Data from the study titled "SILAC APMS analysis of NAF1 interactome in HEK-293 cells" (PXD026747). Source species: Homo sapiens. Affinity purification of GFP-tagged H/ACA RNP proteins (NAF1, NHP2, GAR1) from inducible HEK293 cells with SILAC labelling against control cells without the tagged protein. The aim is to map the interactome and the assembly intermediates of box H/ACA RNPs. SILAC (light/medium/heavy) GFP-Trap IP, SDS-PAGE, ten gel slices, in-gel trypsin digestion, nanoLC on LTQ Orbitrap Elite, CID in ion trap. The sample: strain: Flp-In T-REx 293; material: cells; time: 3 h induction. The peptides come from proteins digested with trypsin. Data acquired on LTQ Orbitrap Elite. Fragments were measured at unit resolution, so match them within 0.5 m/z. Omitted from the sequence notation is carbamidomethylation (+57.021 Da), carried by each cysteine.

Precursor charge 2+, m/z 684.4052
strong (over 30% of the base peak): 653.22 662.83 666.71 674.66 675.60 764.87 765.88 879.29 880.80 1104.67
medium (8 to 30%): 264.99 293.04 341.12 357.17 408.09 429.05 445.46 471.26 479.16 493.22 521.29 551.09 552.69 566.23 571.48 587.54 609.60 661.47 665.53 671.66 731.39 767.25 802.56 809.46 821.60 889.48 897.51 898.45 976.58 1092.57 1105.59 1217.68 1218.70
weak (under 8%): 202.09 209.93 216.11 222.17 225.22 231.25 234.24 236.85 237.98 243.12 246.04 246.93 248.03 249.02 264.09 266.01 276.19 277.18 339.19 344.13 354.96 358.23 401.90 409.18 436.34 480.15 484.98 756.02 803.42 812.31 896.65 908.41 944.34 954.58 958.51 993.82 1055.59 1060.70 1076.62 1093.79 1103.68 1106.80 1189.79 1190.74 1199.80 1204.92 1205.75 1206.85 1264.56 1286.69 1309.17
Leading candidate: R(+6)IPWTAASSQLK(+4)
Match probability: 99%
Could also be: none in contention
Modifications: a heavy SILAC label on R1 and a SILAC label on K12; Mass error: -0.6 ppm; Share of listed intensity explained: 26%; Backbone bonds with an ion: 10 of 11; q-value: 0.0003; Protein's organism: Homo sapiens; Measured neutral mass: 1366.796 Da; Order not shown by the fragments: P3-W4
Interpreted peaks:
264.09,y2
276.19,b2
354.96,y7++
445.46,b8++
566.23,y5
675.60,precursor-H2O++
731.39,b6
802.56,b7
803.42,b7 iso1
809.46,y8
889.48,b8
958.51,b9-H2O
976.58,b9
1076.62,a10
1092.57,y10
1104.67,b10
1105.59,b10 iso1
1205.75,y11
1217.68,b11
1218.70,b11 iso1